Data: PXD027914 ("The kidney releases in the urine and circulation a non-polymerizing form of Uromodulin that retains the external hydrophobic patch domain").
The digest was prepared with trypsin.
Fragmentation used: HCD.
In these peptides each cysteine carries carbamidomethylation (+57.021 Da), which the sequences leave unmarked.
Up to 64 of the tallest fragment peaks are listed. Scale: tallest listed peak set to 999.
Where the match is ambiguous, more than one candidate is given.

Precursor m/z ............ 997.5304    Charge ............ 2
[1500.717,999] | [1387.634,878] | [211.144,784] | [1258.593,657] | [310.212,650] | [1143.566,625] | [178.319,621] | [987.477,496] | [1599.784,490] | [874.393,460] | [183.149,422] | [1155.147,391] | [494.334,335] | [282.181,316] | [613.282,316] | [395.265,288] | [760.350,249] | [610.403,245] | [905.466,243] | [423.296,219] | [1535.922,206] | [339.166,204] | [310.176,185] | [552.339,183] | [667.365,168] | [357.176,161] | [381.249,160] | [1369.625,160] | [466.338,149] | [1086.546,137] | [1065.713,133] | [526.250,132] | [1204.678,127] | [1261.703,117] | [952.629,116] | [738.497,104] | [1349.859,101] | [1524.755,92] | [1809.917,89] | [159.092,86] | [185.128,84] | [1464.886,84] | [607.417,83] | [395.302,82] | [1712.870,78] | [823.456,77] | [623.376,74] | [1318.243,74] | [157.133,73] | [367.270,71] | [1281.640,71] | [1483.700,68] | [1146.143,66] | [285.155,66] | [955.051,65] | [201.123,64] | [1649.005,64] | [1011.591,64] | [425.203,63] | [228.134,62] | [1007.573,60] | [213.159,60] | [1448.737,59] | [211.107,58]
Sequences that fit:
1. ALPLVLEDGVLNFSTDYK (0.99)
Modifications: none
Calculated mass: 1993.0408 Da
Precursor mass error: +2.7 ppm
Cleavage: one end was not made by the enzyme
Stretches of unproven order: A1-L2, Y17-K18
Assignments:
  310.176 y2
  425.203 y3
  526.250 y4
  613.282 y5
  760.350 y6
  874.393 y7
  987.477 y8
  1086.546 y9
  1143.566 y10
  1258.593 y11
  1387.634 y12
  1500.717 y13
  1599.784 y14
  1712.870 y15
  1809.917 y16
  905.466 y16 2+
  185.128 b2
  282.181 b3
  395.265 b4
  494.334 b5
  607.417 b6
  1007.573 b10
  1369.625 y12-H2O
  1483.700 y13-NH3
  157.133 a2
  367.270 a4
  466.338 a5
  183.149 internal LP-CO
  211.144 internal LP
  213.159 internal LV
  228.134 internal LN
  310.212 internal PLV
  423.296 internal LPLV
  552.339 internal PLVLE
  667.365 internal PLVLED